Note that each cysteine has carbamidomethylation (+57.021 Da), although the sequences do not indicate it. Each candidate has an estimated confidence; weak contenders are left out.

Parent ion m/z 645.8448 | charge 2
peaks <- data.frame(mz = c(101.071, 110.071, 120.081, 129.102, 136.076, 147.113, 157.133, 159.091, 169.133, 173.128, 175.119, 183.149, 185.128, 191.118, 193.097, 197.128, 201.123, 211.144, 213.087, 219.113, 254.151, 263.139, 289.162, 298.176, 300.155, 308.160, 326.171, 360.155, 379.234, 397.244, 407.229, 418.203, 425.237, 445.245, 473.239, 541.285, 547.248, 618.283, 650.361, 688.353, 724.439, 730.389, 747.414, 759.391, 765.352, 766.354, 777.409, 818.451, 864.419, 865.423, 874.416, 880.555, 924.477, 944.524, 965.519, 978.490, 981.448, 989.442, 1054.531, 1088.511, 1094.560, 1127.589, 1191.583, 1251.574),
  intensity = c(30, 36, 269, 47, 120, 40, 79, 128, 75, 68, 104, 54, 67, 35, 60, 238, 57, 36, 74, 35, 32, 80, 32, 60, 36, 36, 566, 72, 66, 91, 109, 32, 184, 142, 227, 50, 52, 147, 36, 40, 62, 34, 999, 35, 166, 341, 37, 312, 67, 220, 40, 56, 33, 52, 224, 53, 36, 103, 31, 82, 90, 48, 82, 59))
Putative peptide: (+26.02)-LGEFAPTLNFR [fairly high, 85%]
Share of listed intensity explained: 50%; Bond coverage: 6 of 10; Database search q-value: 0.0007; Protein: Small ribosomal subunit protein uS19c (rps19, Q3C1N7); Residues: 71-81; Neutral mass: 1289.675 Da
Fragment assignments: 120.081 -> immonium F; 169.133 -> a2; 175.119 -> y1; 191.118 -> internal FA-CO; 197.128 -> b2; 219.113 -> internal FA; 298.176 -> a3; 308.160 -> b3-H2O; 326.171 -> b3; 445.245 -> a4; 473.239 -> b4; 650.361 -> y5; 730.389 -> y6-NH3; 747.414 -> y6; 818.451 -> y7; 965.519 -> y8; 1094.560 -> y9

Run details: Material from Nicotiana benthamiana was analysed. Conditions of this sample: material: leaf nuclear fractions and isolated Cajal bodies; extract: fluorescence-activated sorted nuclei and particles, crosslink reversed; method: label-free, Orbitrap Exploris 480, top20 HCD; pooled peak list. Protease: trypsin. These are deconvoluted peaks, so an ion of higher charge, the precursor included, can appear at its 1+ m/z.